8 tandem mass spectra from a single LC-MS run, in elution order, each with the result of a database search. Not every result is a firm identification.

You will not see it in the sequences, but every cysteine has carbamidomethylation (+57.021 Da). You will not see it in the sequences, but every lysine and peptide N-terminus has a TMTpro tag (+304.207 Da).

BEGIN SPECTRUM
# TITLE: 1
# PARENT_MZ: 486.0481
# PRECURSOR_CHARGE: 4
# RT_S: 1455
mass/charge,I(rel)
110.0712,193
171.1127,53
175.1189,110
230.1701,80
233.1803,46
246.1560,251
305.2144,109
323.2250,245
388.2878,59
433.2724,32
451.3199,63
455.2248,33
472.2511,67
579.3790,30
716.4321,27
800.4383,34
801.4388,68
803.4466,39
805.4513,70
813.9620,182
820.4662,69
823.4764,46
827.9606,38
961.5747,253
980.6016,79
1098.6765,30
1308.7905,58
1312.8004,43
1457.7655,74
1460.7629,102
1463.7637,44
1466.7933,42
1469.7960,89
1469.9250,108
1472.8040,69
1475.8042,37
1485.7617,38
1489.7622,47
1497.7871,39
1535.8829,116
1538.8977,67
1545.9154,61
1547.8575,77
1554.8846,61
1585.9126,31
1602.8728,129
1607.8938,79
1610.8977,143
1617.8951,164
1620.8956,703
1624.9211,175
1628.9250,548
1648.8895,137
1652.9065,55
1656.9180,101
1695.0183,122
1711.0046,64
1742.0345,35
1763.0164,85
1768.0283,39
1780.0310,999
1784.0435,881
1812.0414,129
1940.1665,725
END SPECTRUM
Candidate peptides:
#1 QKN(deam)GKPEAR - fair
Assignments: y(1) at 175.1189 | y(2) at 246.1560 | y(4) at 472.2511 | y(6) at 961.5747 | b(1) at 433.2724 | b(3) at 980.6016 | b(5) at 1469.9250 | y(4)-NH3 at 455.2248 | whole tag at 305.2144

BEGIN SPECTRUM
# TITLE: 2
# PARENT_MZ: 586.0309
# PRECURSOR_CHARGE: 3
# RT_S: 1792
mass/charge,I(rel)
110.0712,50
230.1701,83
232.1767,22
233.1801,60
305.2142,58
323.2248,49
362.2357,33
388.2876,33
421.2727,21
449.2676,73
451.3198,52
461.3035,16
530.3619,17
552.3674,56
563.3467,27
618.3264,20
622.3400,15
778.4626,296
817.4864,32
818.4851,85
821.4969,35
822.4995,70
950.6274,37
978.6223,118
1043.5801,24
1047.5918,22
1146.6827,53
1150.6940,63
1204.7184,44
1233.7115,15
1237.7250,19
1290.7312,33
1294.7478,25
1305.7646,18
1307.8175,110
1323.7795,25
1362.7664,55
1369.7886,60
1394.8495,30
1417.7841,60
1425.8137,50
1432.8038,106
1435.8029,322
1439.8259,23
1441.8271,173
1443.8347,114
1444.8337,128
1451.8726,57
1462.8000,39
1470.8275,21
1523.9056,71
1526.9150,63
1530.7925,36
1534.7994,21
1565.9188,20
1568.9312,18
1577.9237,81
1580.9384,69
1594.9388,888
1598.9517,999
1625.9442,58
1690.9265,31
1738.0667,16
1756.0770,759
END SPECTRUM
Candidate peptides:
#1 GSPKPETK - fair
Assignments: y(1) at 451.3198 | y(2) at 552.3674 | y(4) at 778.4626 | y(6) at 1307.8175 | y(7) at 1394.8495 | b(1) at 362.2357 | b(2) at 449.2676 | b(4) at 978.6223 | b(6) at 1204.7184 | b(7) at 1305.7646 | a(2) at 421.2727 | a(4) at 950.6274 | parent at 1756.0770 | whole tag at 305.2142

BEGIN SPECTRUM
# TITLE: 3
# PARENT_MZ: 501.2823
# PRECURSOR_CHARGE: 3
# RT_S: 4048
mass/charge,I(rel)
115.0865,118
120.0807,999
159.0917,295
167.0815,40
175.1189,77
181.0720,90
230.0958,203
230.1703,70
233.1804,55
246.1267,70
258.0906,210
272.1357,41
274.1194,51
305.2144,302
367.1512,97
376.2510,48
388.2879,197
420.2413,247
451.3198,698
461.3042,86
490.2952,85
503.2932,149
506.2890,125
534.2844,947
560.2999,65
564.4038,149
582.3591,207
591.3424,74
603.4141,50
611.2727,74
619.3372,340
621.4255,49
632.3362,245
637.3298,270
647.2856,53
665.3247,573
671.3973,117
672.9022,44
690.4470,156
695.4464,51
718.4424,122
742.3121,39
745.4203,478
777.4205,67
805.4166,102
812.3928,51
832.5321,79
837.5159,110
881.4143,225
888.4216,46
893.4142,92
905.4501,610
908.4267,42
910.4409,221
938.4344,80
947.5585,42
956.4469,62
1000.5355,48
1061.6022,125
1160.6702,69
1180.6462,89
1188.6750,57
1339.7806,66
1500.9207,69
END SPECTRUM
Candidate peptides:
#1 DNMFS(-h2o)GLK - good
Assignments: y(1) at 451.3198 | y(2) at 564.4038 | y(3) at 621.4255 | y(4) at 690.4470 | y(5) at 837.5159 | b(1) at 420.2413 | b(2) at 534.2844 | b(3) at 665.3247 | b(4) at 812.3928 | b(5) at 881.4143 | b(6) at 938.4344 | y(3)-H2O at 603.4141 | a(2) at 506.2890 | a(3) at 637.3298 | a(6) at 910.4409 | int FS(-h2o)G at 274.1194 | Imm-F at 120.0807 | whole tag at 305.2144

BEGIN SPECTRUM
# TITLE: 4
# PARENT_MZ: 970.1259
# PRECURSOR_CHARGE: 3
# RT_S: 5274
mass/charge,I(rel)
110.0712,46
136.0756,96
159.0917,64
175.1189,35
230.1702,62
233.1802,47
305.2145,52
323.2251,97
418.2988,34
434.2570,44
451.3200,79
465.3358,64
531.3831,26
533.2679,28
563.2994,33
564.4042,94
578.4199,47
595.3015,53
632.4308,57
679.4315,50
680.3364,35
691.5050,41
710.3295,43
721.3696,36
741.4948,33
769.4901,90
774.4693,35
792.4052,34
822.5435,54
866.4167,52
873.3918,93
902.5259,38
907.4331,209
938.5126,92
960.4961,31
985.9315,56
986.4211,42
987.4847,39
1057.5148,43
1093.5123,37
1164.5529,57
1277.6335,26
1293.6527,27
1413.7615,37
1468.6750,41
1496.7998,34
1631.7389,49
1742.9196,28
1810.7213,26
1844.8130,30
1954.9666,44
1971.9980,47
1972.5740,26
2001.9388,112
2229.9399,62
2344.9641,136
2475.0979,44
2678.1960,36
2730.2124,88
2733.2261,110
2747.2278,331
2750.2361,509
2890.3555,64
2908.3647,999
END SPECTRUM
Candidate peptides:
#1 EESAADWALYTYEDGSDDLK and a sodium ion in place of a proton (+21.982 Da), position not fixed by the fragments - good
Assignments: y(1) at 451.3200 | y(2) at 564.4042 | y(3) at 679.4315 | y(6) at 938.5126 | y(10) at 1468.6750 | y(11) at 1631.7389 | y(14) at 2001.9388 | y(19) at 2475.0979 | b(1) at 434.2570 | b(2) at 563.2994 | b(4) at 721.3696 | b(5) at 792.4052 | b(6) at 907.4331 | b(7) at 1093.5123 | b(8) at 1164.5529 | b(9) at 1277.6335 | b(17) at 2229.9399 | b(18) at 2344.9641 | parent at 2908.3647 | Imm-Y at 136.0756 | Imm-W at 159.0917 | whole tag at 305.2145

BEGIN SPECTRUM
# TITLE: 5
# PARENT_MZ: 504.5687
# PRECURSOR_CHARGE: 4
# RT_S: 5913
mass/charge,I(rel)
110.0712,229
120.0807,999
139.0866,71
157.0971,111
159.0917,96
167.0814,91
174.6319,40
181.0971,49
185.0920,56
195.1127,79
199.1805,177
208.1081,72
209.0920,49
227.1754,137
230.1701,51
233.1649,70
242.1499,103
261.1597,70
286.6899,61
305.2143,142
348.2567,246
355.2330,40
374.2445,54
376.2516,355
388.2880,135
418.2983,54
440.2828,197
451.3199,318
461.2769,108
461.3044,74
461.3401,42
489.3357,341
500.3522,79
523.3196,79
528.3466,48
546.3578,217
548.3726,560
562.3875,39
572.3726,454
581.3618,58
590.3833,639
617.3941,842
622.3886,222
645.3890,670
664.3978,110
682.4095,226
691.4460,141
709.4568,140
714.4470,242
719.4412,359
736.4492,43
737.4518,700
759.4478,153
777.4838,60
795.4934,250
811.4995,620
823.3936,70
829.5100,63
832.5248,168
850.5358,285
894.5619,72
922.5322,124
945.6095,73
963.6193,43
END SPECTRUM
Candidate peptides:
#1 ALTFLLLQPPS(-h2o)PK - good
Assignments: y(1) at 451.3199 | y(2) at 548.3726 | y(3) at 617.3941 | y(4) at 714.4470 | y(5) at 811.4995 | b(1) at 376.2516 | b(2) at 489.3357 | b(3) at 590.3833 | b(4) at 737.4518 | b(5) at 850.5358 | b(6) at 963.6193 | y(6)-NH3 at 922.5322 | y(6)-H2O²⁺ at 461.2769 | b(3)-H2O at 572.3726 | b(4)-H2O at 719.4412 | b(5)-H2O at 832.5248 | b(6)-H2O at 945.6095 | a(1) at 348.2567 | a(2) at 461.3401 | a(3) at 562.3875 | a(4) at 709.4568 | int PS(-h2o)-CO at 139.0866 | int PS(-h2o) at 167.0814 | int PP at 195.1127 | int LL-CO at 199.1805 | int LL at 227.1754 | int FL-CO at 233.1649 | int LQ at 242.1499 | int FL at 261.1597 | int LLQ at 355.2330 | int FLL at 374.2445 | Imm-F at 120.0807 | whole tag at 305.2143

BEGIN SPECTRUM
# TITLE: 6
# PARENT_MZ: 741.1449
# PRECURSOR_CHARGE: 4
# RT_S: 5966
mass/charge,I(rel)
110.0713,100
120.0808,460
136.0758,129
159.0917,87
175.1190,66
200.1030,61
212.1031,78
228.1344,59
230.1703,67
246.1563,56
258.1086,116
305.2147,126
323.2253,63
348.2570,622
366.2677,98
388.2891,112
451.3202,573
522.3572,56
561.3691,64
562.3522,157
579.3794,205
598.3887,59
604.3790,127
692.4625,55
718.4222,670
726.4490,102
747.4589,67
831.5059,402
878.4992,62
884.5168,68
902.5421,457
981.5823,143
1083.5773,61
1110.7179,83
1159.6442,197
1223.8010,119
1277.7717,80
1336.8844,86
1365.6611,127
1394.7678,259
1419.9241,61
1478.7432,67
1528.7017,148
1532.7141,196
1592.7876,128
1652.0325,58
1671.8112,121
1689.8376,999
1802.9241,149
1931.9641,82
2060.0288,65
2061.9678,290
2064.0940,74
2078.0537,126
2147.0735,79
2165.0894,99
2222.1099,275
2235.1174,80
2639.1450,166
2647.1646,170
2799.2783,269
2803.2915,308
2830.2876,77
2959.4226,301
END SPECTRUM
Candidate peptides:
#1 WLNLAQELPNITNEDSAFQK with a sodium ion in place of a proton (+21.982 Da) (unlocalised) - good
Assignments: y(1) at 451.3202 | y(2) at 579.3794 | y(3) at 726.4490 | y(5) at 884.5168 | y(9) at 1365.6611 | y(10) at 1478.7432 | y(11) at 1592.7876 | y(12) at 1689.8376 | y(13) at 1802.9241 | y(14) at 1931.9641 | y(15) at 2060.0288 | b(2) at 604.3790 | b(3) at 718.4222 | b(4) at 831.5059 | b(5) at 902.5421 | b(7) at 1159.6442 | b(15) at 2078.0537 | b(16) at 2165.0894 | y(2)-H2O at 561.3691 | y(2)-NH3 at 562.3522 | b(16)-H2O at 2147.0735 | int AQ at 200.1030 | int PN at 212.1031 | int LN at 228.1344 | int QE at 258.1086 | Imm-F at 120.0808 | Imm-W at 159.0917 | whole tag at 305.2147

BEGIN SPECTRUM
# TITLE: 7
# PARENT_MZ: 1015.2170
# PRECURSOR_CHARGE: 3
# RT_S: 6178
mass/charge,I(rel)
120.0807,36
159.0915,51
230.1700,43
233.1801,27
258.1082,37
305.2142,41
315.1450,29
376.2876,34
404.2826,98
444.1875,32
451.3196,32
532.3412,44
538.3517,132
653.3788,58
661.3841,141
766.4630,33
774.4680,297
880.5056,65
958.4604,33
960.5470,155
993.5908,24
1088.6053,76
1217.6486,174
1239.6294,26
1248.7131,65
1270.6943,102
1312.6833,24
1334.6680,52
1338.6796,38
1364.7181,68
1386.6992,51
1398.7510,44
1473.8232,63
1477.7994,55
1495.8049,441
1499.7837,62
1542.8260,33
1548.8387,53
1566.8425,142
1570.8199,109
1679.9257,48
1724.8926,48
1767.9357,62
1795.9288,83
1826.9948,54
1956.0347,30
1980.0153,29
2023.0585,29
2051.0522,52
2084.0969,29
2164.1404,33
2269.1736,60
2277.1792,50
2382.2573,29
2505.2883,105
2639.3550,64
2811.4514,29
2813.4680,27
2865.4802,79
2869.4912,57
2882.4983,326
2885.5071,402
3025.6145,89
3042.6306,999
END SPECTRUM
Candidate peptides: none found

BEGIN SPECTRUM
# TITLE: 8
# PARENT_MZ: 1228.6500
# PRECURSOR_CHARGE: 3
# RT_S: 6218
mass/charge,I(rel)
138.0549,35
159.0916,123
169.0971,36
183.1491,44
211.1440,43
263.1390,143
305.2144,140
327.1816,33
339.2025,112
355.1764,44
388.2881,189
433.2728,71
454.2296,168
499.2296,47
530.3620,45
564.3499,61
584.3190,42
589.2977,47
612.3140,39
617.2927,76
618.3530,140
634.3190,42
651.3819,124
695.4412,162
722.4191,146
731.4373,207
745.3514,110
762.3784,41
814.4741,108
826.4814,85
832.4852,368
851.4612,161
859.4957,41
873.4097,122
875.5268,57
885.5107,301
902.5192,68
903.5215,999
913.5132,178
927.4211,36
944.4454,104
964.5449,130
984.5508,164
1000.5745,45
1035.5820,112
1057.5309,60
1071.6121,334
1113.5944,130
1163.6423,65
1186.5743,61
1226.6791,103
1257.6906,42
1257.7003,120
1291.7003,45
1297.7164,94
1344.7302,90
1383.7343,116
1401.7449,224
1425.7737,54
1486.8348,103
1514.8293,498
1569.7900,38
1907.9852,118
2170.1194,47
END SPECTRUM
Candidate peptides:
#1 QGQLTAPAWSGIPLQDYQQALEASMKPF - firm
Assignments: y(2) at 263.1390 | y(3) at 695.4412 | y(4) at 826.4814 | y(5) at 913.5132 | y(6) at 984.5508 | y(7) at 1113.5944 | y(8) at 1226.6791 | y(9) at 1297.7164 | y(10) at 1425.7737 | y(16) at 2170.1194 | b(1) at 433.2728 | b(3) at 618.3530 | b(4) at 731.4373 | b(5) at 832.4852 | b(6) at 903.5215 | b(7) at 1000.5745 | b(8) at 1071.6121 | b(9) at 1257.6906 | b(10) at 1344.7302 | b(11) at 1401.7449 | b(12) at 1514.8293 | b(5)-H2O at 814.4741 | b(6)-H2O at 885.5107 | b(11)-H2O at 1383.7343 | a(6) at 875.5268 | a(12) at 1486.8348 | int AP at 169.0971 | int IP-CO at 183.1491 | int IP at 211.1440 | int PLQ at 339.2025 | int PAW at 355.1764 | int PLQD at 454.2296 | int PAWSG at 499.2296 | int KP at 530.3620 | int MK at 564.3499 | int PAWSGI at 612.3140 | int PLQDY at 617.2927 | int SMK at 651.3819 | int ASMK at 722.4191 | int PLQDYQ at 745.3514 | Imm-W at 159.0916 | whole tag at 305.2144

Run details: Species: Rattus norvegicus. The sample: material: hippocampus; time: aged (70 weeks old at start); tmt mix: ethanol gavage and water gavage rats; fraction: 10. Digestion protease: trypsin. MS/MS acquired on Q Exactive HF.